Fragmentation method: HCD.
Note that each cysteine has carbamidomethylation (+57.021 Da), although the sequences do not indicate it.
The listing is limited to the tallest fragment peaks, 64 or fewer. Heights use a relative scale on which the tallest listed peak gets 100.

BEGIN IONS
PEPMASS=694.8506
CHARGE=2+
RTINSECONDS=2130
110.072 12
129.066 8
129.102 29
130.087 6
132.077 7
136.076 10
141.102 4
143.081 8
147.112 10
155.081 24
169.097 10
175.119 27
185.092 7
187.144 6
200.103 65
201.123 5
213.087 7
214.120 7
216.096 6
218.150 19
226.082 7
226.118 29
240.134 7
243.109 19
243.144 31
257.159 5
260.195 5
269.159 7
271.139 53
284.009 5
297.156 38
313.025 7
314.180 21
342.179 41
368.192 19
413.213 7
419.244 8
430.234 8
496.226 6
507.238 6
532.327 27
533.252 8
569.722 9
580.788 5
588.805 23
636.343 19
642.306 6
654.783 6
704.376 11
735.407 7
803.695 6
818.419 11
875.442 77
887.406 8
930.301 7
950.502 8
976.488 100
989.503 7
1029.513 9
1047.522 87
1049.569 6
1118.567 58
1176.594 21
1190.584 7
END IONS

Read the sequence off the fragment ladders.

From precursor m/z 694.8506 and charge 2+, the neutral mass comes to 1387.687 Da.

y series, read from the C-terminus, beginning at water plus a proton (19.018):
y1 175.119: +156.101 = R
y3 419.244: +244.125 = tentatively F + P, or L/I + M, order unknown
y4 532.327: +113.083 = L/I
y6 704.376: +172.049 = tentatively D + G, order unknown
y7 818.419: +114.043 = N
y8 875.442: +57.023 = G
y9 976.488: +101.046 = T
y10 1047.522: +71.034 = A
y11 1118.567: +71.045 = A
From the final y ion to the whole peptide (MH+): 270.13 = tentatively N + R, order unknown

b-ion ladder, read starting at the N-terminus, from a single proton (1.007):
b(n) 129.066: +128.059 = tentatively Q, or A + G, order unknown
b(n) 200.103: +71.037 = A
b(n) 271.139: +71.036 = A
b(n) 342.179: +71.040 = A
b(n) 413.213: +71.034 = A

Putting the steps together: {128.059}AAAATGN{172.049}L{244.125}R. This is not a full sequence. Each L may be isoleucine.

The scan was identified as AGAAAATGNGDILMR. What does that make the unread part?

Gap 128.059 -> AG (128.059)
Gap 172.049 -> GD (172.048)
Gap 244.125 -> LM (244.125)
Total: 1387.688 Da calculated, 1387.687 Da from the precursor.

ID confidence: 99%
Fragment ions:
ion	m/z
y1	175.119
y3	419.244
y4	532.327
y6	704.376
y7	818.419
y8	875.442
y9	976.488
y10	1047.522
y11	1118.567
b2	129.066
b3	200.103
b4	271.139
b5	342.179
b6	413.213
y10-18	1029.513
a4	243.144
a5	314.180
AA internal	143.081
AAA internal	214.120